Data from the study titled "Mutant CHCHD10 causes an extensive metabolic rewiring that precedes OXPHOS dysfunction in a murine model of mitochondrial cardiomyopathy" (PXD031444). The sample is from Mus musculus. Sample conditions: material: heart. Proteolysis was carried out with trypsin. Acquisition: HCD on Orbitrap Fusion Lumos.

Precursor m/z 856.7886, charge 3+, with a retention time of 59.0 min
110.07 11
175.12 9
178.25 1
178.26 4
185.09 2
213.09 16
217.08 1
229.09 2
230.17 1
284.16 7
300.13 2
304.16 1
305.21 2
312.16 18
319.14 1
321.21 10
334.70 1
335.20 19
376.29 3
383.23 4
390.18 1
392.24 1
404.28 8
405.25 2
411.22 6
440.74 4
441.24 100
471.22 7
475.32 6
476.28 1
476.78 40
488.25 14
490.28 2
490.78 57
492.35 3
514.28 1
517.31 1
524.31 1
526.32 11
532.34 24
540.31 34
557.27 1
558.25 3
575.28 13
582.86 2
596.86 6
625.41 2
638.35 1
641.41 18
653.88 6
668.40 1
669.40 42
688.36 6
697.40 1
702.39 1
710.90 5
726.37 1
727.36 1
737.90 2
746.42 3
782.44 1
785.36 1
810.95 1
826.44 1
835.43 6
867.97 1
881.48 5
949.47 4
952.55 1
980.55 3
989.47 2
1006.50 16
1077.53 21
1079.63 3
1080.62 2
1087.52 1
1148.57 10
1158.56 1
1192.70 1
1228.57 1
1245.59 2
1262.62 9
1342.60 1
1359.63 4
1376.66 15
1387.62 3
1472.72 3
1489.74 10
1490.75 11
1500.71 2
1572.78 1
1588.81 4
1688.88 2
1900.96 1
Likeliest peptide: [+304.2071]-VAGHPDVVINNAAGNFISPSER
Match confidence: confident
Formula: C106[13C]7H179N31[15N]2O35; Monoisotopic mass: 2567.3417 Da; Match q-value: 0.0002; Protein match: 2,4-dienoyl-CoA reductase [(3E)-enoyl-CoA-producing], mitochondrial (Decr1, Q9CQ62); Residues: 134-155; Protein's organism: Mus musculus; Order taken from the database: P5-D6, P19-S20
Fragment annotation:
immonium H: 110.07
y1: 175.12
SP internal: 185.09
PD internal: 213.09
SE internal: 217.08
NN internal: 229.09
NNA internal: 300.13
y2: 304.16
whole tag: 305.21
PDV internal: 312.16
GNF internal: 319.14
b4++: 335.20
a1: 376.29
AGNF internal: 390.18
b1: 404.28
PDVV internal: 411.22
b6++: 441.24
y4-NH3: 471.22
b2: 475.32
y4: 488.25
b7++: 490.78
PDVVI internal: 524.31
b3: 532.34
b8++: 540.31
y5-H2O: 557.27
y5-NH3: 558.25
y5: 575.28
b9++: 596.86
PDVVIN internal: 638.35
a4: 641.41
b10++: 653.88
b4: 669.40
y6: 688.36
b11-NH3++: 702.39
b11++: 710.90
b12-NH3++: 737.90
b12++: 746.42
y7: 835.43
b6: 881.48
y8: 949.47
a7: 952.55
b7: 980.55
y9-NH3: 989.47
y9: 1006.50
y10: 1077.53
y11: 1148.57
b9: 1192.70
y12-NH3: 1245.59
y12: 1262.62
y13-NH3: 1359.63
y13: 1376.66
y14-NH3: 1472.72
y14: 1489.74
y14 M+1: 1490.75
y15: 1588.81